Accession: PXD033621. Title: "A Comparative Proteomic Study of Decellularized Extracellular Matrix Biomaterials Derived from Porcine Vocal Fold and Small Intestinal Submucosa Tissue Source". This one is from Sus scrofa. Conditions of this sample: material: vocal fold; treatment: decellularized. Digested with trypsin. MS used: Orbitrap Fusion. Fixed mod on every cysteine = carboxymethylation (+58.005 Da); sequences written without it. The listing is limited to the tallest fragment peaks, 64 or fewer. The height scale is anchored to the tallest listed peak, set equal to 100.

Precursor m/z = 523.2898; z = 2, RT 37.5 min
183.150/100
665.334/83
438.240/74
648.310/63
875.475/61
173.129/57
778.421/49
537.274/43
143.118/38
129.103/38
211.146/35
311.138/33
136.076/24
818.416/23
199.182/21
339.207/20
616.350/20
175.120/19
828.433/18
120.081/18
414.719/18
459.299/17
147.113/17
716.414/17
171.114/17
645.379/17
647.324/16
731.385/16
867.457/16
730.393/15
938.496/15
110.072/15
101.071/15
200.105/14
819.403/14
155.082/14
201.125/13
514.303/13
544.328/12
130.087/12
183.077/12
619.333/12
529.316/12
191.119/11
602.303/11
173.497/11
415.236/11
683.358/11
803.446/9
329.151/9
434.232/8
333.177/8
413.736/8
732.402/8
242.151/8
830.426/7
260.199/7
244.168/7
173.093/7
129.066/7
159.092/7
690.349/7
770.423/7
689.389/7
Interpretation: VAPIQGFS[+27.9949]AK
Confidence in the match: strong, 90%
Elemental formula: C48H76N12O14
Precursor mass error: +4.4 ppm
Intensity explained: 45%
Cleavages seen: 7 of 9
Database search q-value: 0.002
Protein: Cytochrome c oxidase subunit 4 (COX4I1, A0A5G2QPD2)
Position in protein: 184-193
Organism: Sus scrofa
Order taken from the database: V1-A2, G6-F7
Peak annotations: y6+ 665.334 | y8++ 438.240 | y6-NH3+ 648.310 | y8+ 875.475 | y7+ 778.421 | y5+ 537.274 | a2+ 143.118 | y1-H2O+ 129.103 | int(PIQ) 339.207 | b8+ 828.433 | immonium F 120.081 | y1+ 147.113 | b2+ 171.114 | y6-H2O+ 647.324 | immonium Q 101.071 | y2-NH3+ 201.125 | y1-NH3+ 130.087 | y3+ 333.177